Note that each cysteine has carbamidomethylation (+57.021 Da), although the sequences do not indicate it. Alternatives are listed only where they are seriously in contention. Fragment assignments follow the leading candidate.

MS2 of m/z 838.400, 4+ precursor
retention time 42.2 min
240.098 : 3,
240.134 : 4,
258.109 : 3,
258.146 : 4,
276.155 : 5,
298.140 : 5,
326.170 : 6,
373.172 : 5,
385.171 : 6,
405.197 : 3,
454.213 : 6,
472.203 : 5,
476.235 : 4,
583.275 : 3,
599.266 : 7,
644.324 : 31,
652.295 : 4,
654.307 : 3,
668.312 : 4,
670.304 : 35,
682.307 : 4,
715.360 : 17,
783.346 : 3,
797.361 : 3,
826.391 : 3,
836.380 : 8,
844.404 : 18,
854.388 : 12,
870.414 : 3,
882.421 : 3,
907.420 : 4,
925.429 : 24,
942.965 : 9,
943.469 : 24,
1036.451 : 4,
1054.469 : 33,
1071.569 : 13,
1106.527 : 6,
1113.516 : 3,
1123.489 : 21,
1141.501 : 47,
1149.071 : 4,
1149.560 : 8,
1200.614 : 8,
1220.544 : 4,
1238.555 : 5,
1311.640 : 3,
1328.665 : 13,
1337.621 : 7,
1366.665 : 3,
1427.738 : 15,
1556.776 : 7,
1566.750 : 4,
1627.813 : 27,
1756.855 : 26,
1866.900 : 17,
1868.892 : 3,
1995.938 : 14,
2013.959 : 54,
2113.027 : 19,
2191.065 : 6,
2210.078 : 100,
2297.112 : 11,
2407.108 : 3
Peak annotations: y2 = 276.155, y3 = 405.197, y4 = 476.235, y6 = 644.324, y7 = 715.360, y8 = 844.404, y9 = 943.469, y10 = 1071.569, y11 = 1200.614, y12 = 1328.665, y13 = 1427.738, y14 = 1556.776, y15 = 1627.813, y16 = 1756.855, y17 2+ = 942.965, y18 = 2013.959, y19 = 2113.027, y20 = 2210.078, y21 = 2297.112, b3 = 373.172, b5 = 599.266, b6 = 670.304, b8 = 854.388, b9 = 925.429, b10 = 1054.469, b11 = 1141.501, b12 = 1238.555, b13 = 1337.621, y2-H2O = 258.146, y8-H2O = 826.391, y12-NH3 = 1311.640, y16-NH3 2+ = 870.414, y17-H2O = 1866.900, y18-H2O = 1995.938, b6-H2O = 652.295, b8-H2O = 836.380, b9-H2O = 907.420, b9-H2O 2+ = 454.213, b10-H2O = 1036.451, b11-H2O = 1123.489, b12-H2O = 1220.544, internal-EQ-H2O = 240.098, internal-APA = 240.134, internal-EQ = 258.109, internal-PEA = 298.140, internal-PVE = 326.170, internal-EAPS = 385.171, internal-PSAES = 472.203, internal-PVEQE = 583.275, internal-PVEQEA = 654.307
Proposed sequence: KDEPEAPSAESPVEQEAEVQEKVEAPAAEEK 0.99
Mods: none
Formula: C141H224N36O58
Calculated monoisotopic mass: 3349.5685 Da
Matched intensity: 93%
Bond coverage: 24 of 30
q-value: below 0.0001
From protein: Uncharacterized protein (SMACR_03978, A0A8S9A0S3)
Species: Sordaria macrospora
Observed mass: 3349.571 Da
Order not shown by the fragments: K1-E3, P4-E5, P7-S8, P26-A27, E30-K31

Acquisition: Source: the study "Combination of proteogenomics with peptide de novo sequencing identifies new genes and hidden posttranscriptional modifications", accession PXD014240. Source species: Sordaria macrospora. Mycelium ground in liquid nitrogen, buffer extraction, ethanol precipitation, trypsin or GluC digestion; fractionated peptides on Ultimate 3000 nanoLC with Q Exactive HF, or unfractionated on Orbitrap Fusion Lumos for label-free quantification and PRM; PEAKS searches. For digestion, trypsin was used.